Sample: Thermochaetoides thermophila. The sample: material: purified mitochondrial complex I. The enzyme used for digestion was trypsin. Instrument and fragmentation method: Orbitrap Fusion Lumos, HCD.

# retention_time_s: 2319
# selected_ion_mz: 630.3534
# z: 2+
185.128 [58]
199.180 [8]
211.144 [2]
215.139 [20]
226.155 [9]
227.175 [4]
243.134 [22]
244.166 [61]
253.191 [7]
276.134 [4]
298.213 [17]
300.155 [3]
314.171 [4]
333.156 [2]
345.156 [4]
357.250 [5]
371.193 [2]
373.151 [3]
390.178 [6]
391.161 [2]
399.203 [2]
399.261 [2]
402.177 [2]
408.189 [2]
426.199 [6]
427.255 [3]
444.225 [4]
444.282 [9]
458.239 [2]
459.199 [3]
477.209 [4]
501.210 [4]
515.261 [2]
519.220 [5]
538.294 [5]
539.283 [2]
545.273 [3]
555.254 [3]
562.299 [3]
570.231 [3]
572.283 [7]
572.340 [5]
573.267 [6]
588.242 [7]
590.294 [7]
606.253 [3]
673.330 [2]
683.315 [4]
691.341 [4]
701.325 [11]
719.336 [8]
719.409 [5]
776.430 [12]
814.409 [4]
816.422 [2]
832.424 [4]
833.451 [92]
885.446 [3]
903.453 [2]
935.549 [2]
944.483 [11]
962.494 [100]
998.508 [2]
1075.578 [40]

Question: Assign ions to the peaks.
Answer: 185.128 (b2), 199.180 (internal LI-CO), 211.144 (internal IP), 215.139 (internal IE-CO), 226.155 (y2-H2O), 227.175 (internal LI), 243.134 (internal IE), 244.166 (y2), 276.134 (internal FQ), 298.213 (b3), 300.155 (internal IEG), 333.156 (internal GFQ), 357.250 (y3), 390.178 (internal GGFQ), 391.161 (internal EGGF), 399.261 (a4), 427.255 (b4), 444.282 (y4), 538.294 (y10²⁺), 572.340 (y5), 719.409 (y6), 776.430 (y7), 816.422 (b8), 833.451 (y8), 885.446 (b9-H2O), 903.453 (b9), 944.483 (y9-H2O), 962.494 (y9), 1075.578 (y10)

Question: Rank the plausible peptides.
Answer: ALIEGGFQSIPK
Estimated confidence: 99%

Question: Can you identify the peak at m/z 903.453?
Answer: mz=903.453; ion=b9; description=the first 9 residues (ALIEGGFQS), charge 1+

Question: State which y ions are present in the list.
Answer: y2, y3, y4, y5, y6, y7, y8, y9 and y10.